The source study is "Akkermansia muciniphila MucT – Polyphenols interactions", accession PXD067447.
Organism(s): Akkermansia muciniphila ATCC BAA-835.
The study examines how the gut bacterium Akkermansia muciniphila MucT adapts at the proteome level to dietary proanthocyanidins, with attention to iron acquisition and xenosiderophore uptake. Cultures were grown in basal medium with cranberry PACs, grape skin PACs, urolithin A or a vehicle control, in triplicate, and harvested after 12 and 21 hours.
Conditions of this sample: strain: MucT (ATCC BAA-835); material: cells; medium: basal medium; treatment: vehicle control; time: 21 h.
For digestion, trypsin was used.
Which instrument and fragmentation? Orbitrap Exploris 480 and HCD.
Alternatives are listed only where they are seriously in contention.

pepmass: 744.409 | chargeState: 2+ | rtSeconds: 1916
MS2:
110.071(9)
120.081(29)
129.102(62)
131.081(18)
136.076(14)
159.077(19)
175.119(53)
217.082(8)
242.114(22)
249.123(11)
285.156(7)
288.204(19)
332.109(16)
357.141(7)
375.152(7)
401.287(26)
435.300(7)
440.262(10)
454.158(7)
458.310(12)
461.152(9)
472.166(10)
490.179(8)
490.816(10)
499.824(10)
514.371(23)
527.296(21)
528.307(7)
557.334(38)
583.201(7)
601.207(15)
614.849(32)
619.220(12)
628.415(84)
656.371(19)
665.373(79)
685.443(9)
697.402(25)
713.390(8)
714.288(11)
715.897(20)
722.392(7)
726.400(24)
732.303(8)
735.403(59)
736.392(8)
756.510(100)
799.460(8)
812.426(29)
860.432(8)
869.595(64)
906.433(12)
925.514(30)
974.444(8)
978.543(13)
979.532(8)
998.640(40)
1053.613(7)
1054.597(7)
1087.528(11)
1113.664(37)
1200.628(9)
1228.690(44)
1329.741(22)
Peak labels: 131.081 (a(2)), 159.077 (b(2)), 175.119 (y(1)), 217.082 (internal TD), 242.114 (b(3)-H2O), 288.204 (y(2)), 332.109 (internal TDD), 357.141 (b(4)-H2O), 375.152 (b(4)), 401.287 (y(3)), 435.300 (y(7)++), 461.152 (internal TDDE), 472.166 (b(5)-H2O), 490.179 (b(5)), 490.816 (y(8)-H2O++), 499.824 (y(8)++), 514.371 (y(4)), 557.334 (y(9)++), 601.207 (b(6)-H2O), 614.849 (y(10)++), 619.220 (b(6)), 628.415 (y(5)), 656.371 (y(11)-H2O++), 665.373 (y(11)++), 714.288 (b(7)-H2O), 715.897 (y(12)++), 732.303 (b(7)), 735.403 (p-H2O++), 756.510 (y(6)), 869.595 (y(7)), 974.444 (b(9)), 998.640 (y(8)), 1087.528 (b(10)), 1113.664 (y(9)), 1228.690 (y(10)), 1329.741 (y(11))
Proposed sequence: GTTDDELKNLLIR - almost certain
Modified residues: none
Molecular formula: C63H110N18O23
Theoretical neutral mass: 1486.7991 Da
Protein match: Uncharacterized protein (Amuc_1731, B2UMJ3)
Residues: 222-234
Organism: Akkermansia muciniphila
Measured neutral mass: 1486.803 Da